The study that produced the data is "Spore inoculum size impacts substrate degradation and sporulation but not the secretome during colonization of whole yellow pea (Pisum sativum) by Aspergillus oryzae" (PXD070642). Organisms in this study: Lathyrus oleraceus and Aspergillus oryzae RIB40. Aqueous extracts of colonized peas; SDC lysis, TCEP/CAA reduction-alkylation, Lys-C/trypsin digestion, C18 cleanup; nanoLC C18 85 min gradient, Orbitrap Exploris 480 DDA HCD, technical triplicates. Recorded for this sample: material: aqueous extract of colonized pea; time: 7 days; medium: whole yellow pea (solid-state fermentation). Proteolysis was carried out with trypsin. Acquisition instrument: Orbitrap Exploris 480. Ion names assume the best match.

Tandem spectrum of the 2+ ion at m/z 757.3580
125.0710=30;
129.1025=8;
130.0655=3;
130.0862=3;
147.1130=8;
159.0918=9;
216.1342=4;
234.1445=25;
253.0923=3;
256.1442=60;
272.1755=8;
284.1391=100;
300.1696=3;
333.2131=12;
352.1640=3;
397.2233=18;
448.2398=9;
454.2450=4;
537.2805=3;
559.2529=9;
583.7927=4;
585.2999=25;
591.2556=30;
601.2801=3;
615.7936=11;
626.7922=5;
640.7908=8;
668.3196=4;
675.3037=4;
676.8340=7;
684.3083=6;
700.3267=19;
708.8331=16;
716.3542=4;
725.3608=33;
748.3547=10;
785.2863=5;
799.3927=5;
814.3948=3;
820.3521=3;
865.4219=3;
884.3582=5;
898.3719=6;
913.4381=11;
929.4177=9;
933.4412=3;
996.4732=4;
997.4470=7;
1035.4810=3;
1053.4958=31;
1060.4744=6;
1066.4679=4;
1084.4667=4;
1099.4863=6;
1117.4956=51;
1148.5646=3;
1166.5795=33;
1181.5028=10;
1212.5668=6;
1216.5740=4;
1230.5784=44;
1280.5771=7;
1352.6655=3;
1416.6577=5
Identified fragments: 147.1130: y1, 234.1445: y2, 333.2131: y3, 448.2398: y4, 585.2999: y5, 700.3267: y6, 799.3927: y7, 913.4381: y8, 1060.4744: y9, 1117.4956: y10, 559.2529: y10^2+, 1230.5784: y11, 615.7936: y11^2+, 1416.6577: y12, 708.8331: y12^2+, 284.1391: b2, 397.2233: b3, 454.2450: b4, 601.2801: b5, 814.3948: b7, 929.4177: b8, 1066.4679: b9, 1181.5028: b10, 591.2556: b10^2+, 1280.5771: b11, 640.7908: b11^2+, 684.3083: b12^2+, 129.1025: y1-18, 130.0862: y1-17, 216.1342: y2-18, 996.4732: y9-64, 1053.4958: y10-64, 1099.4863: y10-18, 1166.5795: y11-64, 1212.5668: y11-18, 583.7927: y11-64^2+, 1352.6655: y12-64, 676.8340: y12-64^2+, 537.2805: b5-64, 865.4219: b8-64, 1216.5740: b11-64, 675.3037: b12-18^2+, 256.1442: a2, 725.3608: precursor-64^2+, 748.3547: precursor-18^2+, 253.0923: int(DH), 272.1755: int(WL-28), 300.1696: int(WL), 352.1640: int(VDH), 159.0918: imm. W
Best candidate: PWLGM(ox)NVDHDVSK [secure, 99%]
Elemental formula: C66H100N18O21S | Theoretical neutral mass: 1512.7031 Da | Source protein: DNA, SC005 (AO090005000386, Q2USK9) | Residues: 129-141 | Organism: Aspergillus oryzae | Precursor neutral mass: 1512.701 Da | Peptide ends: one end was not made by the enzyme | Order not shown by the fragments: none